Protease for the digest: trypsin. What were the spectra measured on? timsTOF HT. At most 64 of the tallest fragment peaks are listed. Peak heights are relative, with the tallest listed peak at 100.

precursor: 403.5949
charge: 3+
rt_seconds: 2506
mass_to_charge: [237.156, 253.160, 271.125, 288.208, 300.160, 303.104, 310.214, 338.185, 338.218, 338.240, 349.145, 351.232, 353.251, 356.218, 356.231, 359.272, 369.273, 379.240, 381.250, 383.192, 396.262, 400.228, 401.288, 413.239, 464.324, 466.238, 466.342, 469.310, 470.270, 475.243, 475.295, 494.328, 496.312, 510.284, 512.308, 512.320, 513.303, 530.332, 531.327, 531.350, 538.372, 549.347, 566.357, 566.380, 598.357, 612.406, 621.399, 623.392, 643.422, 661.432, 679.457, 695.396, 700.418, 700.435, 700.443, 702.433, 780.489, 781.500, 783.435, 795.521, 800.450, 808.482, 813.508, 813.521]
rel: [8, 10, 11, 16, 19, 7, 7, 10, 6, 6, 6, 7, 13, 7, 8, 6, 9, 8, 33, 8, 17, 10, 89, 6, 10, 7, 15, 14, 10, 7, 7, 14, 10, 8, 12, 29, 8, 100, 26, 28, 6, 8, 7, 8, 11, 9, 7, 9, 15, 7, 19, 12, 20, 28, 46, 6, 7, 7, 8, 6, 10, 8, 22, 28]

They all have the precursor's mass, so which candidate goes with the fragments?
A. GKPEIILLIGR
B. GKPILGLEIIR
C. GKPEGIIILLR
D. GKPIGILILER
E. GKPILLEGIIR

Result: B, GKPILGLEIIR.

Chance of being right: 99%
Peak labels:
288.208 → y2
401.288 → y3
530.332 → y4
643.422 → y5
700.435 → y6
813.521 → y7
396.262 → b4
566.357 → b6
679.457 → b7
808.482 → b8
512.320 → y4-H2O
513.303 → y4-NH3
795.521 → y7-H2O
379.240 → b4-NH3
549.347 → b6-NH3
661.432 → b7-H2O
538.372 → a6
356.218 → int LEI
381.250 → int PILG
413.239 → int LGLE